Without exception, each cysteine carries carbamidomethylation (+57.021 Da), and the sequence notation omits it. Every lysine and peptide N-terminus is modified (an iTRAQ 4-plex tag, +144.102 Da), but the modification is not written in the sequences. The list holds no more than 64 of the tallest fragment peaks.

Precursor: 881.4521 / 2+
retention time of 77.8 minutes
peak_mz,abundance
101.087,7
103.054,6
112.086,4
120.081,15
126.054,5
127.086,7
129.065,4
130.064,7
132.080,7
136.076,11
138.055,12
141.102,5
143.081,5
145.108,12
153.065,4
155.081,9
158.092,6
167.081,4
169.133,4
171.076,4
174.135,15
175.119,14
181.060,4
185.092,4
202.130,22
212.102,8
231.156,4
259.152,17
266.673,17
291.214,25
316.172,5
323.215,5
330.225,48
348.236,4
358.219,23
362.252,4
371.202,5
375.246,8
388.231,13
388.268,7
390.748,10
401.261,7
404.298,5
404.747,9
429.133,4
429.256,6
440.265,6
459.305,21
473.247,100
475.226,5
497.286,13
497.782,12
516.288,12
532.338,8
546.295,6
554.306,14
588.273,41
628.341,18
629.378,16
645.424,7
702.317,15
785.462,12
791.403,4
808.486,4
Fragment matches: 112.086 -> R-NH3 immonium, 120.081 -> F immonium, 145.108 -> whole tag, 158.092 -> y1-NH3, 174.135 -> a1, 175.119 -> y1, 202.130 -> b1, 231.156 -> a2, 259.152 -> b2, 330.225 -> a3, 358.219 -> b3, 371.202 -> y3-NH3, 388.231 -> y3, 473.247 -> b4, 516.288 -> y4, 588.273 -> b5, 629.378 -> y5, 702.317 -> b6, 785.462 -> y7
What it could be:
* GGVN[Deamidated]DNFQGVLQNVR (confidence 99%)
Precursor error: -1.8 ppm; Intensity explained: 53%; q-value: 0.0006; Protein: Thrombospondin-1 (THBS1, P07996); Taxon: Homo sapiens; Neutral mass: 1760.890 Da; Order not fixed by the main ion series: F7-Q8, G9-V10, N13-V14

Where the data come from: Material from Homo sapiens was analysed. Sample conditions: material: brain vessel tissue; groups in itraq mix: control and three intracranial aneurysm subgroups (pooled). Digested with trypsin. The instrument was LTQ Orbitrap, and the fragmentation method was HCD.